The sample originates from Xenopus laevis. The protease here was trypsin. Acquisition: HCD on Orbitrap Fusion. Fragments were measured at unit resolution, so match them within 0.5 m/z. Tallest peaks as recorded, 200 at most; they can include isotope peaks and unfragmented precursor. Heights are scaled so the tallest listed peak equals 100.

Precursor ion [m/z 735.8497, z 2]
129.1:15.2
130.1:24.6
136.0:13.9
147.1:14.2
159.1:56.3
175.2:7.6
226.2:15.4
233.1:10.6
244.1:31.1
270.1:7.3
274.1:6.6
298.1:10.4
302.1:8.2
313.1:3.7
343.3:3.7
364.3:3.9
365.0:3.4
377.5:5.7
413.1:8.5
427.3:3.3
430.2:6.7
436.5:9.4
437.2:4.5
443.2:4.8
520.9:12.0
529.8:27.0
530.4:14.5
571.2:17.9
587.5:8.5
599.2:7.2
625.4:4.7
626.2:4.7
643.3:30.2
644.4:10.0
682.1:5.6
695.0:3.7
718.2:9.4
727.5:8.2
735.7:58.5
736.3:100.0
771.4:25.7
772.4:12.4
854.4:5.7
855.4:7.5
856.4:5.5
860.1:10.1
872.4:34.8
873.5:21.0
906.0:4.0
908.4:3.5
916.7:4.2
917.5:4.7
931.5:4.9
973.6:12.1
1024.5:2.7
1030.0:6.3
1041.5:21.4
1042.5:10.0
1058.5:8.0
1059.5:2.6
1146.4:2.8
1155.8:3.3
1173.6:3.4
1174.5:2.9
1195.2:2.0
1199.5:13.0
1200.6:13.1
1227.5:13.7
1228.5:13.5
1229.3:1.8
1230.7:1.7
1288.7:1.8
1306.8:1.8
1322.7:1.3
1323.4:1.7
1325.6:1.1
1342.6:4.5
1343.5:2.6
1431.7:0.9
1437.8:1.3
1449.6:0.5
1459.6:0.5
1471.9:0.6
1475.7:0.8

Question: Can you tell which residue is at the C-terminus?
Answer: That is lysine (K).

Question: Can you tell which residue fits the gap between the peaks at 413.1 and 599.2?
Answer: A gap of 186.1 fits tryptophan (W), residue mass 186.1.

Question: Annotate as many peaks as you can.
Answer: 147.1 (y1), 244.1 (y2), 430.2 (y3), 643.3 (y5), 771.4 (y6), 872.4 (y7), 437.2 (y7²⁺), 1058.5 (y8), 529.8 (y8²⁺), 1173.6 (y9), 587.5 (y9²⁺), 298.1 (b2), 413.1 (b3), 599.2 (b4), 1041.5 (b8), 1227.5 (b9), 129.1 (y1-H2O), 130.1 (y1-NH3), 226.2 (y2-H2O), 854.4 (y7-H2O), 855.4 (y7-NH3), 1342.6 (y10-NH3), 1024.5 (b8-NH3), 270.1 (a2), 571.2 (a4), 1199.5 (a9), 159.1 (imm(W)), 644.4 (y5 isotope), 772.4 (y6 isotope), 873.5 (y7 isotope), 1042.5 (b8 isotope), 1059.5 (y8 isotope), 1174.5 (y9 isotope), 1343.5 (y10-NH3 isotope)

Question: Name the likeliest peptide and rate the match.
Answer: {"(pyro)-QWDWTQGRWPK": 0.99}

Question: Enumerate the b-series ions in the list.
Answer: b2, b3, b4, b8 and b9.

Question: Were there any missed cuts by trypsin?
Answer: Cleavage did not occur after R8; the total is 1.